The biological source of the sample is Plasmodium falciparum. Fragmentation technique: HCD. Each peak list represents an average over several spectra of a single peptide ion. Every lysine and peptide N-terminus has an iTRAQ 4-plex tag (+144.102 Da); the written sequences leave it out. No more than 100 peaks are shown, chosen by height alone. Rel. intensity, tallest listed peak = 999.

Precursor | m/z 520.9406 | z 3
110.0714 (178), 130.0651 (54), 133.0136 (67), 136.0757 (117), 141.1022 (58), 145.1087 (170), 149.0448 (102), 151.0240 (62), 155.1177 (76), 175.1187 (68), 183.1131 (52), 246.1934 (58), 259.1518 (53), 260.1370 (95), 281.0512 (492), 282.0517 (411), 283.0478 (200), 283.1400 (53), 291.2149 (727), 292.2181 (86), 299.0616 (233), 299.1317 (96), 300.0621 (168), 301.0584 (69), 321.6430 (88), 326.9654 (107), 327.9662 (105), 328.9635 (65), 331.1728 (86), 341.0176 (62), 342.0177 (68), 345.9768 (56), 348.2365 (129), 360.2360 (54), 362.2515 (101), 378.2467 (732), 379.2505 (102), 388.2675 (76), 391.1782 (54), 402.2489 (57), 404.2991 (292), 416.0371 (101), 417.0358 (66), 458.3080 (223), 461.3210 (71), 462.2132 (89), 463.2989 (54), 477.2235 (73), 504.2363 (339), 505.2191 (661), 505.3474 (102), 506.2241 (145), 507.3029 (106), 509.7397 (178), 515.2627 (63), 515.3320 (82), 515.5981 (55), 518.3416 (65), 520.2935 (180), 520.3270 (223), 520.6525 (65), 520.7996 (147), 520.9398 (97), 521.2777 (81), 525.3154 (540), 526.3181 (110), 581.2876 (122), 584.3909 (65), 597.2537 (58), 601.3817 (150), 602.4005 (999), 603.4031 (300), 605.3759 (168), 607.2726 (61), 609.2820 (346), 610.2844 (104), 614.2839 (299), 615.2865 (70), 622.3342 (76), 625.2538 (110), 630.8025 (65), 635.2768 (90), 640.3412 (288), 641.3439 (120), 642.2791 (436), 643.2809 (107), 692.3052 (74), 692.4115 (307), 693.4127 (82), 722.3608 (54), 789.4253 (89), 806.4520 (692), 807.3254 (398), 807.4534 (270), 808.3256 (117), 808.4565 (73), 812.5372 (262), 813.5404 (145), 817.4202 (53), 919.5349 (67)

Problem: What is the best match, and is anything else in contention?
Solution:
1) DMNHINSFGIIR 99%

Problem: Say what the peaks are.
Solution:
806.4520 → y7
505.2191 → b3
642.2791 → b4
692.4115 → y6
614.2839 → a4
807.4534 → y7 isotope
458.3080 → y4
110.0714 → imm. H
145.1087 → cleaved tag
605.3759 → y5
506.2241 → b3 isotope
625.2538 → b4-NH3
643.2809 → b4 isotope
520.9398 → prec^3+
260.1370 → b1
789.4253 → y7-NH3
321.6430 → b4^2+
693.4127 → y6 isotope
521.2777 → prec^3+ isotope
477.2235 → a3
808.4565 → y7 2nd isotope
615.2865 → a4 isotope
175.1187 → y1
919.5349 → y8
515.2627 → prec-NH3^3+
515.5981 → prec-NH3^3+ isotope
391.1782 → b2

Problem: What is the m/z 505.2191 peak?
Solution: m/z 505.2191 is labelled b3, which refers to the first 3 residues (DMN), charge 1+.

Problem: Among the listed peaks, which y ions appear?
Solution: y1, y4, y5, y6, y7 and y8.